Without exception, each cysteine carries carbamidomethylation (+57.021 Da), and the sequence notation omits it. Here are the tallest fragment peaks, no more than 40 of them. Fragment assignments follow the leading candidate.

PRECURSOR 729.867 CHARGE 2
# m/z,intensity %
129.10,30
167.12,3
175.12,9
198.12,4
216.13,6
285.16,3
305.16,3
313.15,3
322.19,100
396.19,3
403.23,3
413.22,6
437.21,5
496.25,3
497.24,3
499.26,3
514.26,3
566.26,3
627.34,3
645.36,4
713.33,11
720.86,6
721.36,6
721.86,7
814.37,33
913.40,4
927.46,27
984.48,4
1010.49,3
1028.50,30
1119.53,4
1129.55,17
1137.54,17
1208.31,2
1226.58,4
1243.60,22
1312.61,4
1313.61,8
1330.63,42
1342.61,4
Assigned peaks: 322.19 y2 | 1330.63 y11 | 814.37 y6 | 1028.50 y8 | 927.46 y7 | 1243.60 y10 | 1137.54 b10 | 1129.55 y9 | 713.33 y5 | 175.12 y1 | 1313.61 y11-17 | 721.86 precursor-18^2+ 2nd isotope | 413.22 b4-18 | 721.36 precursor-18^2+ isotope | 720.86 precursor-18^2+ | 216.13 b2 | 437.21 y3 | 198.12 b2-18 | 1119.53 b10-18 | 1312.61 y11-18 | 645.36 b6 | 1226.58 y10-17 | 566.26 y4 | 627.34 b6-18 | 1010.49 y8-18 | 305.16 y2-17 | 514.26 b5-18 | 313.15 b3-17
Possible sequences:
  KSNTTLTFEDFR (confidence 99%)
Backbone bonds with an ion: 11 of 11
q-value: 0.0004
Protein: 3-methyl-2-oxobutanoate dehydrogenase (2-methylpropanoyl-transferring) (Fjoh_4512, A5FBA2)
Protein's organism: Flavobacterium johnsoniae
Neutral mass: 1457.719 Da
Residues the ladder does not order: none

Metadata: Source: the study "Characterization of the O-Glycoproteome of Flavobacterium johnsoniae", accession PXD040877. The sample was prepared from Flavobacterium johnsoniae UW101. Recorded for this sample: strain: UW101; extract: SDS-PAGE gel bands, trypsin digest. The sample was digested using trypsin. Instrument for these spectra: Orbitrap Fusion Lumos.